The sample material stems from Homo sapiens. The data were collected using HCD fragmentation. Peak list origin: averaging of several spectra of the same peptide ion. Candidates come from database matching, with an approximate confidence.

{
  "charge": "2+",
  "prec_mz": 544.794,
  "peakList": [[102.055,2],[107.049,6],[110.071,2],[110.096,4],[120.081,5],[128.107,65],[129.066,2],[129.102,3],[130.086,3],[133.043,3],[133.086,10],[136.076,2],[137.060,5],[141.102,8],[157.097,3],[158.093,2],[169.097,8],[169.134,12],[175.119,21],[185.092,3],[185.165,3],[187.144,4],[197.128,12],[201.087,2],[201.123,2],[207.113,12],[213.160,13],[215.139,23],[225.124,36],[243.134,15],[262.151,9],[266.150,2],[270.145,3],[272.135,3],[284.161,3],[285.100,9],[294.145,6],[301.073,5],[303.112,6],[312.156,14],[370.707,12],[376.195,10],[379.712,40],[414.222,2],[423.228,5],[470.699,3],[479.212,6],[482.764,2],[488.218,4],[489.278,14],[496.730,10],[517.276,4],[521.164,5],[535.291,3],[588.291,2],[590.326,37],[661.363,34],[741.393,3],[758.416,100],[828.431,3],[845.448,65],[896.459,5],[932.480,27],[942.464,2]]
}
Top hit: RSSPATADKR [secure]
PTMs: none | Calculated monoisotopic mass: 1087.5734 Da | Explained intensity: 52% | Taxon: Homo sapiens | Residues the ladder does not order: A7-K9
Annotated peaks: 141.10 (int(PA-28)), 157.10 (int(SP-28)), 158.09 (y(1)-17), 169.10 (int(PA)), 175.12 (y(1)), 185.09 (int(SP)), 270.15 (int(PAT)), 370.71 (y(7)-18(2+)), 379.71 (y(7)(2+)), 414.22 (y(8)-18(2+)), 423.23 (y(8)(2+)), 489.28 (y(4)), 590.33 (y(5)), 661.36 (y(6)), 741.39 (y(7)-17), 758.42 (y(7)), 845.45 (y(8)), 896.46 (b(9)-18), 932.48 (y(9))